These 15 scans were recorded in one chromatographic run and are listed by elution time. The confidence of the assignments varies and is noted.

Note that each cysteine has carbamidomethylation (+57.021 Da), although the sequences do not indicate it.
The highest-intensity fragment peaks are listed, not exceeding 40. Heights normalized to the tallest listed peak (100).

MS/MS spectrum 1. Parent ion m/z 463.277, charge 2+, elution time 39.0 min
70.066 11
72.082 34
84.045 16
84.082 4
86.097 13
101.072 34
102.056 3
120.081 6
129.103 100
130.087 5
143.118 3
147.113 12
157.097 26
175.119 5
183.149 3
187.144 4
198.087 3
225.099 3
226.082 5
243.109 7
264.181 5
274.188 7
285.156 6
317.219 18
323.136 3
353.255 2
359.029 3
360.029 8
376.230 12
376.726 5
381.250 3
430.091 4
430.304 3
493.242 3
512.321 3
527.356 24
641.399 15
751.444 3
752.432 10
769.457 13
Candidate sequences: {"GVQNPIGLK": "99%"}
Theoretical neutral mass: 924.5393 Da
Share of listed intensity explained: 80%
Bond coverage: 6 of 8
Protein match: Phospho-2-dehydro-3-deoxyheptonate aldolase (Pden_3934, A1B906)
Peak identities:
m/z 147.113: y1+
m/z 317.219: y3+
m/z 430.304: y4+
m/z 527.356: y5+
m/z 264.181: y5++
m/z 641.399: y6+
m/z 769.457: y7+
m/z 157.097: b2+
m/z 285.156: b3+
m/z 130.087: y1-NH3+
m/z 752.432: y7-NH3+
m/z 129.103: a2+
m/z 243.109: internal QN
m/z 381.250: internal PIGL
m/z 70.066: immonium P
m/z 72.082: immonium V
m/z 84.045: immonium Q-NH3
m/z 84.082: immonium K-NH3
m/z 86.097: immonium L/I
m/z 101.072: immonium Q

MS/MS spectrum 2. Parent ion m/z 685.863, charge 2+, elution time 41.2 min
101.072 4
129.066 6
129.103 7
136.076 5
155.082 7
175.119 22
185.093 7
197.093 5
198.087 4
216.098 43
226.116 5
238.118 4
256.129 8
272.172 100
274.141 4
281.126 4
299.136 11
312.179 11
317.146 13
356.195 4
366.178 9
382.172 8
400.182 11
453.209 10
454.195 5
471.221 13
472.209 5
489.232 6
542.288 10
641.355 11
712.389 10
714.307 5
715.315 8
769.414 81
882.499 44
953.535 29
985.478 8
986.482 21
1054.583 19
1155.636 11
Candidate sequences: {"TNTTAIGAVMVHR": "99%"}
Theoretical neutral mass: 1369.7136 Da
Share of listed intensity explained: 63%
Bond coverage: 10 of 12
Protein match: Malate dehydrogenase (Oxaloacetate-decarboxylating) (NADP(+))., Phosphate acetyltransferase (Pden_2224, A1B472)
Peak identities:
m/z 175.119: y1+
m/z 312.179: y2+
m/z 542.288: y4+
m/z 641.355: y5+
m/z 712.389: y6+
m/z 769.414: y7+
m/z 882.499: y8+
m/z 953.535: y9+
m/z 1054.583: y10+
m/z 1155.636: y11+
m/z 216.098: b2+
m/z 317.146: b3+
m/z 489.232: b5+
m/z 198.087: b2-H2O+
m/z 299.136: b3-H2O+
m/z 400.182: b4-H2O+
m/z 471.221: b5-H2O+
m/z 472.209: b5-NH3+
m/z 101.072: internal GA-CO
m/z 129.066: internal GA
m/z 256.129: internal TTA-H2O
m/z 274.141: internal TTA

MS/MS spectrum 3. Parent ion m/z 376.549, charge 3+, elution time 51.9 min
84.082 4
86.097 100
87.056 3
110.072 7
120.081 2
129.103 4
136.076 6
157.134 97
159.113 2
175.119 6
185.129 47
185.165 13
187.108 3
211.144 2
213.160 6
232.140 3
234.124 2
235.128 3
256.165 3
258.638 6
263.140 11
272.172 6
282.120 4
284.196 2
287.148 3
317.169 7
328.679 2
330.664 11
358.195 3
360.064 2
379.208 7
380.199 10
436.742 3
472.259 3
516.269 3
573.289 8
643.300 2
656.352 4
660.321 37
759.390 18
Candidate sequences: {"ALALVSGHFGR": "99%"}
Theoretical neutral mass: 1126.6247 Da
Share of listed intensity explained: 88%
Bond coverage: 9 of 10
Protein match: Aminotransferase, class V (Pden_0729, A1AZZ7)
Peak identities:
m/z 175.119: y1+
m/z 232.140: y2+
m/z 379.208: y3+
m/z 516.269: y4+
m/z 258.638: y4++
m/z 573.289: y5+
m/z 287.148: y5++
m/z 660.321: y6+
m/z 330.664: y6++
m/z 759.390: y7+
m/z 380.199: y7++
m/z 436.742: y8++
m/z 472.259: y9++
m/z 185.129: b2+
m/z 256.165: b3+
m/z 643.300: y6-NH3+
m/z 157.134: a2+
m/z 159.113: internal VS-CO
m/z 185.165: internal LV-CO
m/z 187.108: internal VS
m/z 213.160: internal LV
m/z 282.120: internal SGH
m/z 284.196: internal ALV
m/z 86.097: immonium L/I
m/z 110.072: immonium H
m/z 120.081: immonium F

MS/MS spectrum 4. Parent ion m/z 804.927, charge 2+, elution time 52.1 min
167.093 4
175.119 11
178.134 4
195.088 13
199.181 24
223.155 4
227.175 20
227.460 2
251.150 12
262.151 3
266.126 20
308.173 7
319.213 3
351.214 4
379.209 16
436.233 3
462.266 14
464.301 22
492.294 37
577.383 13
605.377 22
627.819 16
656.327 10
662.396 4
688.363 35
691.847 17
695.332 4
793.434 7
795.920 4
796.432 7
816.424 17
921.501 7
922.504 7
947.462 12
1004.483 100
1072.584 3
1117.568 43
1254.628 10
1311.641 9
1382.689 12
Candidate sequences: {"LIAGHLGMQPESLSR": "99%"}
Theoretical neutral mass: 1607.8454 Da
Share of listed intensity explained: 95%
Bond coverage: 11 of 14
Protein match: Putative transcriptional regulator, Crp/Fnr family (Pden_2478, A1B4X1)
Peak identities:
m/z 175.119: y1+
m/z 262.151: y2+
m/z 462.266: y4+
m/z 688.363: y6+
m/z 816.424: y7+
m/z 947.462: y8+
m/z 1004.483: y9+
m/z 1117.568: y10+
m/z 1254.628: y11+
m/z 627.819: y11++
m/z 1311.641: y12+
m/z 656.327: y12++
m/z 1382.689: y13+
m/z 691.847: y13++
m/z 227.175: b2+
m/z 492.294: b5+
m/z 605.377: b6+
m/z 662.396: b7+
m/z 793.434: b8+
m/z 921.501: b9+
m/z 199.181: a2+
m/z 464.301: a5+
m/z 577.383: a6+
m/z 795.920: prec-H2O++
m/z 167.093: internal GH-CO
m/z 195.088: internal GH
m/z 223.155: internal HL-CO
m/z 251.150: internal HL
m/z 266.126: internal AGH
m/z 308.173: internal GHL
m/z 379.209: internal IAGH
m/z 922.504: b9+ M+1

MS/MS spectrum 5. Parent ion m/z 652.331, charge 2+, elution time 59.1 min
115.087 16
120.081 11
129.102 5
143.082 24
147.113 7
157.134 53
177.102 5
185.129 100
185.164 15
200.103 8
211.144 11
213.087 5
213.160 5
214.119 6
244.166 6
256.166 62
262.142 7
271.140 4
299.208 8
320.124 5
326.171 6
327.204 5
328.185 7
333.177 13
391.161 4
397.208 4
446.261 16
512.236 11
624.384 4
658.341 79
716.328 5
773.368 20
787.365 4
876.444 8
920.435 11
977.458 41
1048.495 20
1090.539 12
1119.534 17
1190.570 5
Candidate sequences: {"LAAAGFDPDLADK": "99%"}
Theoretical neutral mass: 1302.6456 Da
Share of listed intensity explained: 87%
Bond coverage: 11 of 12
Protein match: 2-hydroxychromene-2-carboxylate isomerase (Pden_3822, A1B8P4)
Peak identities:
m/z 147.113: y1+
m/z 262.142: y2+
m/z 333.177: y3+
m/z 446.261: y4+
m/z 658.341: y6+
m/z 773.368: y7+
m/z 920.435: y8+
m/z 977.458: y9+
m/z 1048.495: y10+
m/z 1119.534: y11+
m/z 1190.570: y12+
m/z 185.129: b2+
m/z 256.166: b3+
m/z 327.204: b4+
m/z 129.102: y1-H2O+
m/z 157.134: a2+
m/z 299.208: a4+
m/z 115.087: internal AA-CO
m/z 143.082: internal AA
m/z 200.103: internal AAG
m/z 213.087: internal DP
m/z 214.119: internal AAA
m/z 271.140: internal AAAG
m/z 320.124: internal GFD
m/z 326.171: internal PDL
m/z 391.161: internal AGFD
m/z 397.208: internal PDLA
m/z 512.236: internal PDLAD
m/z 120.081: immonium F

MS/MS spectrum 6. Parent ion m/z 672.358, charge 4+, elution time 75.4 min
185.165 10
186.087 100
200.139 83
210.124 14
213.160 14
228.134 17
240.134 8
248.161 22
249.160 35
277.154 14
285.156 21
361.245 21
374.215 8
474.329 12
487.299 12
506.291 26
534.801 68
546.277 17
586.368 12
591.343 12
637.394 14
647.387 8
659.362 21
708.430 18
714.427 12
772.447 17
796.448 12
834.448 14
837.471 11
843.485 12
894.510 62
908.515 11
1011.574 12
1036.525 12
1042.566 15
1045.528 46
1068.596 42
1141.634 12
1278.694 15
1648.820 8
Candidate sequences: {"GQVLAKPGSVTPHTEFEAEAYILTK": "90%"}
Theoretical neutral mass: 2685.4014 Da
Share of listed intensity explained: 34%
Bond coverage: 11 of 24
Protein match: Elongation factor Tu (tuf1, A1B002)
Peak identities:
m/z 248.161: y2+
m/z 361.245: y3+
m/z 474.329: y4+
m/z 637.394: y5+
m/z 708.430: y6+
m/z 837.471: y7+
m/z 908.515: y8+
m/z 1648.820: y14+
m/z 1045.528: y19++
m/z 834.448: y23+++
m/z 186.087: b2+
m/z 285.156: b3+
m/z 1036.525: y19-H2O++
Further peaks fit a co-eluting peptide: YLGPAALLHAYR, 2+, precursor 672.87. Ions: b2+ 277.154, y4+ 546.277, y5+ 659.362, y6+ 772.447, y7+ 843.485, y9+ 1011.574, y10+ 1068.596

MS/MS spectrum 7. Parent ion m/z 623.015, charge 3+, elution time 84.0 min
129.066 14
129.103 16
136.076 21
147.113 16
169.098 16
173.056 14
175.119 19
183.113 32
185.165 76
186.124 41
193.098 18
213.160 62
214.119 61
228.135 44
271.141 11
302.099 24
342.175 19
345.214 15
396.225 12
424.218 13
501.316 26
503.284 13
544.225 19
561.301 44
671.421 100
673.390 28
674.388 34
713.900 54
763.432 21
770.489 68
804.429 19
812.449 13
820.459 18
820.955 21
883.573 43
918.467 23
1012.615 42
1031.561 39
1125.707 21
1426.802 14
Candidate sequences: {"GAVNVGDELEIVGIRPTK": "99%"}
Theoretical neutral mass: 1866.0211 Da
Share of listed intensity explained: 71%
Bond coverage: 12 of 17
Protein match: Elongation factor Tu (tuf1, A1B002)
Peak identities:
m/z 147.113: y1+
m/z 345.214: y3+
m/z 501.316: y4+
m/z 671.421: y6+
m/z 770.489: y7+
m/z 883.573: y8+
m/z 1012.615: y9+
m/z 1125.707: y10+
m/z 1426.802: y13+
m/z 713.900: y13++
m/z 763.432: y14++
m/z 820.459: y15++
m/z 129.066: b2+
m/z 228.135: b3+
m/z 342.175: b4+
m/z 129.103: y1-H2O+
m/z 424.218: b5-NH3+
m/z 173.056: internal GD
m/z 185.165: internal IV-CO
m/z 186.124: internal VN-CO
m/z 213.160: internal IV
m/z 214.119: internal VN
m/z 271.141: internal NVG
m/z 302.099: internal GDE
m/z 820.955: y15++ M+1

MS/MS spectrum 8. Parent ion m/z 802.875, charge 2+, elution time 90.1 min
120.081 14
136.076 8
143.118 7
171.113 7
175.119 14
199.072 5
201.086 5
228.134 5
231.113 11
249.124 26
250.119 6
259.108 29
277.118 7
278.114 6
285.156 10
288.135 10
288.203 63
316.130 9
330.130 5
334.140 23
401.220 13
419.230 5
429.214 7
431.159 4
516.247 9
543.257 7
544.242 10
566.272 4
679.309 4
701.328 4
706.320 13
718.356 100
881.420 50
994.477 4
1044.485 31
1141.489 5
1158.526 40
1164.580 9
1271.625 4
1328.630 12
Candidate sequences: {"EFGLNYYPMSDIR": "99%"}
Theoretical neutral mass: 1603.7341 Da
Share of listed intensity explained: 86%
Bond coverage: 8 of 12
Protein match: 3-isopropylmalate dehydratase large subunit (leuC, A1B513)
Peak identities:
m/z 175.119: y1+
m/z 288.203: y2+
m/z 718.356: y6+
m/z 881.420: y7+
m/z 1044.485: y8+
m/z 1158.526: y9+
m/z 1328.630: y11+
m/z 277.118: b2+
m/z 334.140: b3+
m/z 701.328: y6-NH3+
m/z 1141.489: y9-NH3+
m/z 259.108: b2-H2O+
m/z 316.130: b3-H2O+
m/z 429.214: b4-H2O+
m/z 543.257: b5-H2O+
m/z 544.242: b5-NH3+
m/z 706.320: b6-H2O+
m/z 249.124: a2+
m/z 143.118: internal GL-CO
m/z 171.113: internal GL
m/z 228.134: internal LN
m/z 250.119: internal NY-CO
m/z 278.114: internal NY
m/z 285.156: internal GLN
m/z 431.159: internal PMSD
m/z 120.081: immonium F
m/z 136.076: immonium Y

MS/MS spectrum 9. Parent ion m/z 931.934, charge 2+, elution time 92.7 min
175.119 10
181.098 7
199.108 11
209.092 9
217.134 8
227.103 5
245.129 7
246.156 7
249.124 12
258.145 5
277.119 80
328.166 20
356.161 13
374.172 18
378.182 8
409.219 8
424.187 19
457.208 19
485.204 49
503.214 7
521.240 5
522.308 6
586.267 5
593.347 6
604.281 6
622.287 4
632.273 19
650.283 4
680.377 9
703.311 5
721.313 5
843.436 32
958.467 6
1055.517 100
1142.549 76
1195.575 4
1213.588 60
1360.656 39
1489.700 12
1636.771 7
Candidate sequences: {"EPFEFASPDYSALYAR": "99%"}
Theoretical neutral mass: 1861.8523 Da
Share of listed intensity explained: 90%
Bond coverage: 14 of 15
Protein match: Polyribonucleotide nucleotidyltransferase (pnp, A1B5P9)
Peak identities:
m/z 175.119: y1+
m/z 246.156: y2+
m/z 409.219: y3+
m/z 522.308: y4+
m/z 593.347: y5+
m/z 680.377: y6+
m/z 843.436: y7+
m/z 958.467: y8+
m/z 1055.517: y9+
m/z 1142.549: y10+
m/z 1213.588: y11+
m/z 1360.656: y12+
m/z 1489.700: y13+
m/z 1636.771: y14+
m/z 227.103: b2+
m/z 374.172: b3+
m/z 503.214: b4+
m/z 650.283: b5+
m/z 721.313: b6+
m/z 1195.575: y11-H2O+
m/z 209.092: b2-H2O+
m/z 356.161: b3-H2O+
m/z 485.204: b4-H2O+
m/z 632.273: b5-H2O+
m/z 703.311: b6-H2O+
m/z 199.108: a2+
m/z 622.287: a5+
m/z 217.134: internal PF-CO
m/z 245.129: internal PF
m/z 249.124: internal FE-CO
m/z 277.119: internal FE
m/z 424.187: internal FEF
m/z 521.240: internal PFEF

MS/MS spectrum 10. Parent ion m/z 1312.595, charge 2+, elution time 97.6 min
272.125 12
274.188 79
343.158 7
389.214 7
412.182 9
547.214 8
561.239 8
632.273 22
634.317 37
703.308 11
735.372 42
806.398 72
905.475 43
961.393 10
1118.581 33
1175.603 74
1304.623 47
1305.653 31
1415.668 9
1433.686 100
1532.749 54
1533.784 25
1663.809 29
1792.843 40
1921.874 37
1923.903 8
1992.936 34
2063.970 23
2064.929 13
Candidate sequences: {"GVDMSAAAEEMVEEGGGVVATSGTDVR": "99%"}
Theoretical neutral mass: 2623.1742 Da
Share of listed intensity explained: 89%
Bond coverage: 17 of 26
Protein match: Aconitate hydratase (Pden_4301, A1BA21)
Peak identities:
m/z 274.188: y2+
m/z 389.214: y3+
m/z 634.317: y6+
m/z 735.372: y7+
m/z 806.398: y8+
m/z 905.475: y9+
m/z 1118.581: y12+
m/z 1175.603: y13+
m/z 1304.623: y14+
m/z 1433.686: y15+
m/z 1532.749: y16+
m/z 1663.809: y17+
m/z 1792.843: y18+
m/z 1921.874: y19+
m/z 1992.936: y20+
m/z 2063.970: y21+
m/z 272.125: b3+
m/z 561.239: b6+
m/z 632.273: b7+
m/z 703.308: b8+
m/z 961.393: b10+
m/z 1415.668: y15-H2O+

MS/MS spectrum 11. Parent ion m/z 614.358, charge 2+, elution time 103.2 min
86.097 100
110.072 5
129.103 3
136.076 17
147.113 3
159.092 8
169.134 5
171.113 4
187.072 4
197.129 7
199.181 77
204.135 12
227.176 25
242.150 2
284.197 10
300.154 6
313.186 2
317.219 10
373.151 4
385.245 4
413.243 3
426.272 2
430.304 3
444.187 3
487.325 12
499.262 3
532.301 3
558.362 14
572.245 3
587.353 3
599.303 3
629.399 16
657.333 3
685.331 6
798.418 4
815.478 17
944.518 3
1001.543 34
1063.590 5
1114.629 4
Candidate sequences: {"LLGEWAAGLLGK": "99%"}
Theoretical neutral mass: 1226.7023 Da
Share of listed intensity explained: 87%
Bond coverage: 11 of 11
Protein match: DUF1476 domain-containing protein (Pden_2862, A1B602)
Peak identities:
m/z 147.113: y1+
m/z 204.135: y2+
m/z 317.219: y3+
m/z 430.304: y4+
m/z 487.325: y5+
m/z 558.362: y6+
m/z 629.399: y7+
m/z 815.478: y8+
m/z 944.518: y9+
m/z 1001.543: y10+
m/z 1114.629: y11+
m/z 227.176: b2+
m/z 284.197: b3+
m/z 413.243: b4+
m/z 798.418: b8+
m/z 129.103: y1-H2O+
m/z 1063.590: b11-H2O+
m/z 199.181: a2+
m/z 385.245: a4+
m/z 171.113: internal LG
m/z 187.072: internal GE
m/z 242.150: internal AGL
m/z 300.154: internal LGE
m/z 313.186: internal AAGL
m/z 373.151: internal GEW
m/z 444.187: internal GEWA
m/z 86.097: immonium L/I
m/z 159.092: immonium W

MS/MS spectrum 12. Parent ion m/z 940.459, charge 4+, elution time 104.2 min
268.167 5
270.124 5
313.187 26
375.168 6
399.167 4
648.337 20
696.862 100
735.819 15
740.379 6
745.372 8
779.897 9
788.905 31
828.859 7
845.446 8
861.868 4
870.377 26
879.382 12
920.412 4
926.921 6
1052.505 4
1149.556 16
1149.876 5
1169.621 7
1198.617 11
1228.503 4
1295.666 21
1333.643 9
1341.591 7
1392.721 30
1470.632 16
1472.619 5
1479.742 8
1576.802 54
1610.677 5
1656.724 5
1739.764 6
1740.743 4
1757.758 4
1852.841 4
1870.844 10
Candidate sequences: {"VNVPNYWNEHADTLEWTLPSPPPEHTFETLPK": "60%", "something else": "40%"}
Peak identities:
m/z 1198.617: y10+
m/z 1295.666: y11+
m/z 648.337: y11++
m/z 1392.721: y12+
m/z 696.862: y12++
m/z 1479.742: y13+
m/z 740.379: y13++
m/z 1576.802: y14+
m/z 788.905: y14++
m/z 845.446: y15++
m/z 1149.556: y29+++
m/z 313.187: b3+
m/z 779.897: y14-H2O++
m/z 375.168: internal PNY

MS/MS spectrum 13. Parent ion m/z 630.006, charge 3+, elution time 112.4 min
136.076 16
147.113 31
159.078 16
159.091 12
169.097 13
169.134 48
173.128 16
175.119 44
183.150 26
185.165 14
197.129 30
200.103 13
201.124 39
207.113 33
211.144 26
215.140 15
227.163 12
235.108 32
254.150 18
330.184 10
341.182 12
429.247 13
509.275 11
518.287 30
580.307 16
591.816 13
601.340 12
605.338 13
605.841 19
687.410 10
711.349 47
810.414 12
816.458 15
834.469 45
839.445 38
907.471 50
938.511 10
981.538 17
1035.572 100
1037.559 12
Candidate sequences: {"KGTLSLSFFPVMAGSAFK": "90%"}
Theoretical neutral mass: 1886.9964 Da
Share of listed intensity explained: 28%
Bond coverage: 8 of 17
Protein match: Elongation factor G (fusA, A1B023)
Peak identities:
m/z 147.113: y1+
m/z 509.275: y5+
m/z 580.307: y6+
m/z 711.349: y7+
m/z 810.414: y8+
m/z 907.471: y9+
m/z 687.410: b7+
m/z 834.469: b8+
m/z 981.538: b9+
m/z 169.097: b2-NH3+
m/z 816.458: b8-H2O+

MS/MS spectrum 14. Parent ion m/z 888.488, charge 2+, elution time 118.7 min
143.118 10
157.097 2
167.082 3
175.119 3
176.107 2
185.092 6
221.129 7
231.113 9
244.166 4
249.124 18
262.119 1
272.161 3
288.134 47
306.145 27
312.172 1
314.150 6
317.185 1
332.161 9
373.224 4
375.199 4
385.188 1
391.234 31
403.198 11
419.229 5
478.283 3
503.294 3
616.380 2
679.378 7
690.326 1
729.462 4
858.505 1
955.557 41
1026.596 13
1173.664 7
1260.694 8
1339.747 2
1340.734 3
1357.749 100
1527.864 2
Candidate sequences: {"FTGIPSFAPELLQTVR": "99%"}
Theoretical neutral mass: 1774.9618 Da
Share of listed intensity explained: 93%
Bond coverage: 12 of 15
Protein match: Peptide chain release factor 3 (prfC, A1B0I9)
Peak identities:
m/z 175.119: y1+
m/z 503.294: y4+
m/z 616.380: y5+
m/z 729.462: y6+
m/z 858.505: y7+
m/z 955.557: y8+
m/z 478.283: y8++
m/z 1026.596: y9+
m/z 1173.664: y10+
m/z 1260.694: y11+
m/z 1357.749: y12+
m/z 679.378: y12++
m/z 1527.864: y14+
m/z 249.124: b2+
m/z 306.145: b3+
m/z 419.229: b4+
m/z 1339.747: y12-H2O+
m/z 1340.734: y12-NH3+
m/z 231.113: b2-H2O+
m/z 288.134: b3-H2O+
m/z 221.129: a2+
m/z 391.234: a4+
m/z 157.097: internal PS-CO
m/z 167.082: internal PS-H2O
m/z 185.092: internal PS
m/z 272.161: internal TGI
m/z 314.150: internal PSF-H2O
m/z 332.161: internal PSF
m/z 403.198: internal PSFA

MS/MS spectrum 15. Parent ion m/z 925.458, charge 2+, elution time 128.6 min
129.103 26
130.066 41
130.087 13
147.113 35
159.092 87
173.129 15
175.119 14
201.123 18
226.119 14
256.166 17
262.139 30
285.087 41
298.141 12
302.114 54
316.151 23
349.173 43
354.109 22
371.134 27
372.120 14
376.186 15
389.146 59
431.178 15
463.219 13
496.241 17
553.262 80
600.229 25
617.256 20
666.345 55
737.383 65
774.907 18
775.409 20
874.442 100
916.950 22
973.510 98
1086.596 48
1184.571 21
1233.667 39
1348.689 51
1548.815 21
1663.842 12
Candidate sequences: {"WDSLDFIVHAIGFSDK": "99%"}
Theoretical neutral mass: 1848.9046 Da
Share of listed intensity explained: 86%
Bond coverage: 15 of 15
Protein match: Enoyl-[acyl-carrier-protein] reductase [NADH] (Pden_0857, A1B0C5)
Peak identities:
m/z 147.113: y1+
m/z 262.139: y2+
m/z 349.173: y3+
m/z 496.241: y4+
m/z 553.262: y5+
m/z 666.345: y6+
m/z 737.383: y7+
m/z 874.442: y8+
m/z 973.510: y9+
m/z 1086.596: y10+
m/z 1233.667: y11+
m/z 1348.689: y12+
m/z 1548.815: y14+
m/z 774.907: y14++
m/z 1663.842: y15+
m/z 302.114: b2+
m/z 389.146: b3+
m/z 617.256: b5+
m/z 1184.571: b10+
m/z 129.103: y1-H2O+
m/z 130.087: y1-NH3+
m/z 371.134: b3-H2O+
m/z 916.950: prec-NH3++
m/z 173.129: internal SL-CO
m/z 201.123: internal SL
m/z 298.141: internal DSL-H2O
m/z 316.151: internal DSL
m/z 376.186: internal LDF
m/z 431.178: internal DSLD
m/z 463.219: internal SLDF
m/z 159.092: immonium W
m/z 775.409: y14++ M+1

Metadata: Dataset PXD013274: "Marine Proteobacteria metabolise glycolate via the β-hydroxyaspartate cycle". Sample from Paracoccus denitrificans PD1222. Sample details: strain: PD1222; material: cells; time: mid-exponential phase; extract: SDS lysate, tryptic peptides (SP3). The digestion used trypsin. Recorded on Q Exactive.